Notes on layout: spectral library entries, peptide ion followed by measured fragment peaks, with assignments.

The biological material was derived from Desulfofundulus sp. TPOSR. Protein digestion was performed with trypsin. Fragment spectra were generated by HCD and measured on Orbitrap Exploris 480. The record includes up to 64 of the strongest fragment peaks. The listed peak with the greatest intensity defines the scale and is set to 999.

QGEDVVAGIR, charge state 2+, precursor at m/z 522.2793
1) 915.492/146 y9
2) 914.537/37
3) 913.508/121
4) 912.492/310
5) 884.501/171
6) 858.474/151 y8
7) 843.511/48
8) 841.456/797 y8-NH3
9) 815.470/74
10) 813.456/48
11) 801.455/38
12) 784.437/177
13) 756.436/113
14) 729.433/252 y7
15) 715.451/99
16) 713.398/429
17) 656.373/115
18) 638.363/49
19) 628.373/93
20) 614.403/239 y6
21) 587.387/40
22) 555.327/192
23) 515.333/595 y5
24) 513.276/999 p-H2O(2+)
25) 512.201/100 b5-NH3
26) 511.221/38 b5-H2O
27) 504.272/52
28) 488.320/38
29) 484.205/145
30) 466.196/61
31) 456.261/49
32) 421.235/87
33) 416.263/470 y4
34) 413.133/338 b4-NH3
35) 412.146/106 b4-H2O
36) 395.123/45
37) 392.722/160
38) 357.203/106
39) 348.197/325
40) 345.226/144 y3
41) 319.687/55
42) 315.131/40 b3
43) 298.104/110 b3-NH3
44) 297.121/46 b3-H2O
45) 287.137/42 a3
46) 260.161/39
47) 257.127/40
48) 203.140/114
49) 201.089/39
50) 187.108/36
51) 186.088/85 b2
52) 183.150/47
53) 175.121/91 y1
54) 173.093/61
55) 169.062/56 b2-NH3
56) 168.078/62 b2-H2O
57) 158.093/41 a2
58) 132.103/286
59) 129.103/268
60) 129.067/137 internal AG
61) 120.081/57
62) 110.072/37
63) 102.056/95 imm. E
64) 101.072/130 a1
Posterior probability: 99%

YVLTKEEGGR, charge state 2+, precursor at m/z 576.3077
1) 989.549/25
2) 988.532/32
3) 923.517/44
4) 889.478/999 y8
5) 872.451/31 y8-NH3
6) 871.463/51 y8-H2O
7) 826.471/86
8) 780.403/48
9) 776.393/762 y7
10) 758.375/32 y7-H2O
11) 729.418/43
12) 716.405/25 b6-H2O
13) 675.344/429 y6
14) 658.313/28 y6-NH3
15) 567.307/138 p-H2O(2+)
16) 558.790/46
17) 558.278/23
18) 548.246/32
19) 547.249/346 y5
20) 494.778/225 y9(2+)
21) 485.775/38 y9-H2O(2+)
22) 477.272/52 b4
23) 472.274/26
24) 462.267/279
25) 459.258/34 b4-H2O
26) 445.243/687 y8(2+)
27) 436.238/70 y8-H2O(2+)
28) 418.206/118 y4
29) 413.739/72
30) 388.703/158 y7(2+)
31) 379.692/36 y7-H2O(2+)
32) 376.222/91 b3
33) 353.565/20
34) 338.176/97 y6(2+)
35) 326.226/18
36) 317.781/21
37) 289.162/107 y3
38) 272.173/62
39) 263.140/559 b2
40) 263.111/16
41) 235.174/43
42) 235.145/768 a2
43) 235.120/13
44) 230.151/66 internal TK
45) 229.120/19
46) 215.140/47 internal LT
47) 201.124/62
48) 187.145/33 internal LT-CO
49) 175.121/52 y1
50) 143.083/22
51) 136.076/319 imm. Y
52) 129.103/135
53) 118.015/18
54) 115.087/21
Posterior probability: 99%

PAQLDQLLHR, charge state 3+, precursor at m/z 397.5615
1) 894.519/257 y7
2) 877.501/48
3) 781.434/312 y6
4) 766.410/29 b7
5) 764.411/71 y6-NH3
6) 666.407/195 y5
7) 653.326/172 b6
8) 649.381/239 y5-NH3
9) 636.304/42 b6-NH3
10) 635.316/53 b6-H2O
11) 548.332/54
12) 547.315/101 y9(2+)
13) 542.295/200
14) 538.348/476 y4
15) 529.794/62
16) 525.268/376 b5
17) 508.248/43
18) 503.282/234 y8-NH3(2+)
19) 502.785/155 y8-H2O(2+)
20) 494.768/30
21) 494.278/57
22) 479.264/44
23) 468.211/41
24) 447.765/88 y7(2+)
25) 435.248/41
26) 428.217/37 internal AQLD
27) 425.264/999 y3
28) 410.242/172 b4
29) 408.238/38 y3-NH3
30) 393.216/43 b4-NH3
31) 391.889/36 p-NH3(3+)
32) 391.225/44 y6(2+)
33) 382.247/47 a4
34) 357.177/123 internal QLD
35) 340.153/46
36) 339.168/34
37) 325.195/211 y5-NH3(2+)
38) 324.702/85
39) 312.179/655 y2
40) 297.157/432 b3
41) 295.152/77 y2-NH3
42) 294.169/42 y2-H2O
43) 269.678/29 y4(2+)
44) 269.161/29 a3
45) 263.138/57
46) 251.152/33 internal LH
47) 244.095/61 internal DQ
48) 242.152/38 internal QL
49) 225.124/33
50) 214.157/94 internal QL-CO
51) 213.136/104 y3(2+)
52) 200.104/271 internal AQ
53) 197.129/80
54) 196.146/34
55) 191.627/51
56) 186.125/30
57) 183.077/81
58) 175.120/456 y1
59) 169.098/172 b2
60) 156.593/85 y2(2+)
61) 141.103/325 a2
62) 129.067/38
63) 110.072/110 imm. H
64) 101.071/331 imm. Q
Posterior probability: 99%

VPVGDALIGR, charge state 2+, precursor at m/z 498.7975
1) 897.518/218 y9
2) 810.450/22
3) 800.465/617 y8
4) 800.313/10
5) 781.512/11
6) 714.343/16
7) 701.396/999 y7
8) 701.280/22
9) 644.375/77 y6
10) 639.340/15
11) 570.785/12
12) 529.347/223 y5
13) 468.239/12
14) 458.313/68 y4
15) 455.307/20
16) 454.307/17
17) 449.344/23
18) 449.263/859 y9(2+)
19) 449.204/15
20) 449.180/14
21) 440.212/21 internal PVGDA
22) 412.217/11
23) 400.737/11 y8(2+)
24) 386.499/13
25) 369.178/55 internal PVGD
26) 353.221/15 b4
27) 345.228/35 y3
28) 296.198/30 b3
29) 254.150/27 internal PVG
30) 232.142/39 y2
31) 215.140/11
32) 199.182/28
33) 197.129/395 b2
34) 192.546/10
35) 187.145/16
36) 183.151/14
37) 175.120/33 y1
38) 169.134/426 a2
39) 157.099/11 internal VG
40) 147.113/10
41) 136.076/45
42) 130.086/15
43) 129.103/125 internal VG-CO
44) 126.055/13
45) 120.082/42
46) 102.056/14
Posterior probability: 99%

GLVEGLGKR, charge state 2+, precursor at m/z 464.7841
1) 840.445/95
2) 839.447/46
3) 802.456/61
4) 770.493/52
5) 760.446/620
6) 759.457/499
7) 758.459/110 y7
8) 742.430/53
9) 732.347/180
10) 723.475/138
11) 704.356/124
12) 660.389/749
13) 659.386/338 y6
14) 657.415/49
15) 654.357/123
16) 653.355/95
17) 642.375/85
18) 629.399/168
19) 626.425/117
20) 611.387/47
21) 585.274/274
22) 540.270/131
23) 539.268/129
24) 531.346/497
25) 530.342/324 y5
26) 500.359/102
27) 474.245/49
28) 473.324/56 y4
29) 466.738/95
30) 456.238/155 b5
31) 437.266/62
32) 392.198/45
33) 380.725/238
34) 380.232/273
35) 379.729/54 y7(2+)
36) 372.265/166
37) 365.221/46
38) 362.242/106
39) 360.236/83 y3
40) 354.254/52
41) 330.697/48
42) 321.693/85
43) 270.183/93 b3
44) 262.154/84
45) 243.138/47
46) 240.137/45
47) 230.128/73
48) 229.119/121
49) 226.156/159
50) 213.161/57
51) 201.125/257
52) 185.165/137
53) 175.119/184 y1
54) 171.114/421 b2
55) 157.135/106
56) 147.113/243
57) 143.118/999 a2
58) 130.086/137
59) 129.103/339
60) 120.081/319
61) 110.072/80
62) 104.053/226
63) 102.055/46 imm. E
64) 101.072/71
Posterior probability: 99%